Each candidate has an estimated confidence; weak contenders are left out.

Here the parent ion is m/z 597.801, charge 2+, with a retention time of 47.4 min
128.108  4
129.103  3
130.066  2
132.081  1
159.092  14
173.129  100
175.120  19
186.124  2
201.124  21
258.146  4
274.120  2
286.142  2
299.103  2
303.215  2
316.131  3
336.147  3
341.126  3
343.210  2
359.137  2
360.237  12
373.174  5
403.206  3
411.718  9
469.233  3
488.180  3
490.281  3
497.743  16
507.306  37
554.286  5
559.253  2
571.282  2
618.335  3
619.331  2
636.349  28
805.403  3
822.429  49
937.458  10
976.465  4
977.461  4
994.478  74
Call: SLGDWEFGKR (0.99)
Molecular formula: C54H79N15O16
Calculated monoisotopic mass: 1193.5829 Da
Matched intensity: 95%
Bond coverage: 9 of 9
Protein: 182 kDa tankyrase-1-binding protein (TNKS1BP1, Q9C0C2)
Location: 882-891
Precursor neutral mass: 1193.587 Da
Peak assignments:
ion	m/z
immonium W	159.09
a2	173.13
y1	175.12
int. GK	186.12
b2	201.12
b3	258.15
int. LGD	286.14
y2	303.22
int. WE	316.13
y3-NH3	343.21
int. GDW	359.14
y3	360.24
b4	373.17
y6-NH3 2+	403.21
y6 2+	411.72
y7 2+	469.23
int. GDWE	488.18
y4-NH3	490.28
y8 2+	497.74
y4	507.31
y9 2+	554.29
b5	559.25
y5-H2O	618.34
y5	636.35
y6-NH3	805.40
y6	822.43
y7	937.46
y8-H2O	976.47
y8-NH3	977.46
y8	994.48

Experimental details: The sample derives from Homo sapiens. The technique used to fragment the peptides was HCD.